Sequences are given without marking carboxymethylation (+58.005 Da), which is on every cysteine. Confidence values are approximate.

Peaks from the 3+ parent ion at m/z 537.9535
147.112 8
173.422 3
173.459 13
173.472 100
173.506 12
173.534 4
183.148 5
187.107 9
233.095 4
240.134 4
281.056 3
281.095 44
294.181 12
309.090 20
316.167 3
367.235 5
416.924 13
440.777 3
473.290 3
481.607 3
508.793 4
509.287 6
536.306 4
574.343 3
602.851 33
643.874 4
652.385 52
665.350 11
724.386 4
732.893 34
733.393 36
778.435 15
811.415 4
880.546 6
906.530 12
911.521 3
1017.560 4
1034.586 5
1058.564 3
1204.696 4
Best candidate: FCVGLQKIEEIFK
Match confidence: 0.99
Mods: only the fixed ones
Molecular formula: C75H118N16O21S
Calculated monoisotopic mass: 1610.8378 Da
Share of listed intensity explained: 61%
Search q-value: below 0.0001
Neutral mass: 1610.839 Da
Order not shown by the fragments: E10-I11
Explained peaks:
147.112,y1
294.181,y2
536.306,y4
665.350,y5
778.435,y6
906.530,y7
1034.586,y8
574.343,y9++
1204.696,y10
602.851,y10++
652.385,y11++
732.893,y12++
309.090,b2
1017.560,y8-NH3
508.793,y8-H2O++
509.287,y8-NH3++
643.874,y11-NH3++
724.386,y12-NH3++
281.095,a2
733.393,y12++ 13C

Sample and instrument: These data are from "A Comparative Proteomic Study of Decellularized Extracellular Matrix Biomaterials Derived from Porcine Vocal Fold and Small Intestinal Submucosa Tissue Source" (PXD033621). Material from Sus scrofa was analysed. Recorded for this sample: material: vocal fold; treatment: native (not decellularized). Proteolysis: trypsin. The instrument in this experiment was Orbitrap Fusion.